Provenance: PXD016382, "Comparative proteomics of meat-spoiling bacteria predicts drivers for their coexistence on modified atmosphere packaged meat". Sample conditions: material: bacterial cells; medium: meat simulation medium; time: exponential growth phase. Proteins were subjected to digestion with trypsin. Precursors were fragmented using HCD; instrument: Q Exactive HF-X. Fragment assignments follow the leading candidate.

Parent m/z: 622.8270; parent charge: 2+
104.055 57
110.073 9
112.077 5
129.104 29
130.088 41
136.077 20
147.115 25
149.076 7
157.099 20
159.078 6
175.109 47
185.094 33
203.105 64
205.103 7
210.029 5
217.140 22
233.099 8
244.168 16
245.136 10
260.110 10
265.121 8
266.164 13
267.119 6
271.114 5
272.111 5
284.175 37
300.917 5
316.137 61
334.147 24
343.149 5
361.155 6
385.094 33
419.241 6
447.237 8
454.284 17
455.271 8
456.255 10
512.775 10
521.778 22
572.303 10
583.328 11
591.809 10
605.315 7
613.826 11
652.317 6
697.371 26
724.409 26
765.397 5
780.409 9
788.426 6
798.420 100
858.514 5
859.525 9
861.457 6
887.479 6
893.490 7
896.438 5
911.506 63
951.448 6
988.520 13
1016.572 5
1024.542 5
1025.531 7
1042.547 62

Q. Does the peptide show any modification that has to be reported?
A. Negative.

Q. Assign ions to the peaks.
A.
y1 147.115
y2 284.175
y4 454.284
y5 583.328
y6 697.371
y7 798.420
y8 911.506
y8^2 456.255
y9 1042.547
y9^2 521.778
y10^2 572.303
b2 203.105
b3 334.147
b4 447.237
y1-H2O 129.104
y1-NH3 130.088
y2-H2O 266.164
y7-H2O 780.409
y8-H2O 893.490
y9-H2O 1024.542
y9-H2O^2 512.775
b2-H2O 185.094
b3-H2O 316.137
a2 175.109
a4 419.241
prec-H2O^2 613.826
internal TM-CO 205.103
internal ML-CO 217.140
internal TM 233.099
internal ML 245.136
immonium M 104.055
immonium H 110.073

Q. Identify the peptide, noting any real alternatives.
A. TTMLTNEGIHK (confident, 99%)

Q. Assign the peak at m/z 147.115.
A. m/z 147.115 is due to y1, that is, the last residue (K), charge 1+.